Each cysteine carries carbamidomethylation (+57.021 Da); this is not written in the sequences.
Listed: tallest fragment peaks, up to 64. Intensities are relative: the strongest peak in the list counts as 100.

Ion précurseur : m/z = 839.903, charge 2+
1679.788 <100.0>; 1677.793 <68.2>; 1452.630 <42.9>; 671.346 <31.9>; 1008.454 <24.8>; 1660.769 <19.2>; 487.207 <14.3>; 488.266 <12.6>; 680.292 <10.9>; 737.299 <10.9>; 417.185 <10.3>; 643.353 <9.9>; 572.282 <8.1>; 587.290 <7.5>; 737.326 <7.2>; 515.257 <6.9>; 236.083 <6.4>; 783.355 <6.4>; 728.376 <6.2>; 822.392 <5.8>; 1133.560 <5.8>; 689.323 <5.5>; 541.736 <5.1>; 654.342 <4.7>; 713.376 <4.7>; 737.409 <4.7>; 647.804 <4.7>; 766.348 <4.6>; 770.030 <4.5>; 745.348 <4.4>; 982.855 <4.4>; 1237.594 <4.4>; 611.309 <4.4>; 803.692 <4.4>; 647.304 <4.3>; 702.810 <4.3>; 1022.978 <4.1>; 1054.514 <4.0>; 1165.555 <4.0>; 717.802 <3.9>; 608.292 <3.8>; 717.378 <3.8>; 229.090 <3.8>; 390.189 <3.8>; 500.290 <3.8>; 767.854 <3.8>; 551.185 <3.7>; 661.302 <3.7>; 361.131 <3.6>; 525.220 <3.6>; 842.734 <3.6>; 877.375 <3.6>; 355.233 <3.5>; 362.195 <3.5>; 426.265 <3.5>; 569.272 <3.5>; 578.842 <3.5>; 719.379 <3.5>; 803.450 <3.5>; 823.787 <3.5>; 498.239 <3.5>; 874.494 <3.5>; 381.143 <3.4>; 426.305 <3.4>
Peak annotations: 680.292 y5; 737.299 y6; 1008.454 y9; 1452.630 y14; 783.355 y15^2; 515.257 b5; 572.282 b6; 671.346 b7; 728.376 b8; 417.185 y3-H2O; 717.802 y14-H2O^2; 643.353 a7
Peptide call: LLCGAGVGITGNMMER (near certain, 99%)
Matched intensity: 29%; Backbone bonds with an ion: 8 of 15; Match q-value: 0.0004; Measured neutral mass: 1677.791 Da

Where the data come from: The protease here was trypsin.